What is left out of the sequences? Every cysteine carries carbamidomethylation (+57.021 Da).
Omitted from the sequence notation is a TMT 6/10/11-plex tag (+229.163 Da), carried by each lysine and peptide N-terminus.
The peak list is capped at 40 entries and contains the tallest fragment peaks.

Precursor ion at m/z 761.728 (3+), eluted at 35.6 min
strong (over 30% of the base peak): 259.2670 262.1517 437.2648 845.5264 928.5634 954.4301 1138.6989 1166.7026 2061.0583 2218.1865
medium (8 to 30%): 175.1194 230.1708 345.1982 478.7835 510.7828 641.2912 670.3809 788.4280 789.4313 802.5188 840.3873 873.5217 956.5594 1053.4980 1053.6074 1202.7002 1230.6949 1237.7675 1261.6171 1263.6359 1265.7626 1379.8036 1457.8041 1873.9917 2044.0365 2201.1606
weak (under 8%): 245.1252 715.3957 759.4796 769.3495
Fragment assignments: {"y1": 175.1194, "intact tag": 230.1708, "y2-NH3": 245.1252, "y2": 262.1517, "b1": 345.1982, "b4++": 437.2648, "b5++": 510.7828, "y5": 641.2912, "b3": 759.4796, "y6": 769.3495, "y7": 840.3873, "a4": 845.5264, "b4": 873.5217, "y8": 954.4301, "b5-CH4SO": 956.5594, "y9": 1053.4980, "b6-CH4SO": 1053.6074, "b7-CH4SO": 1166.7026, "a7": 1202.7002, "b7": 1230.6949, "y11": 1263.6359, "b8-CH4SO": 1265.7626, "b9-CH4SO": 1379.8036}
Shortlist:
1. DKGNM[Oxidation]PLVNAQTYDSR (confident, 99%)
PTMs: oxidation on M5
Molecular formula: C91[13C]8H161N25[15N]2O32S
Cleavages seen: 11 of 15
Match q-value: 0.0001
Residues whose order the peaks leave open: K2-G3, P6-L7, T12-D14

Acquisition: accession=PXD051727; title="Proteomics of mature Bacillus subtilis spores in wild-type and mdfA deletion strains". Sample source (organism): Bacillus subtilis PY79. The sample: strain: PY79; material: mature spores; extract: high pH reversed-phase peptide fraction; fraction: 4. The sample was digested using trypsin. Mass spectrometer used: Orbitrap Fusion.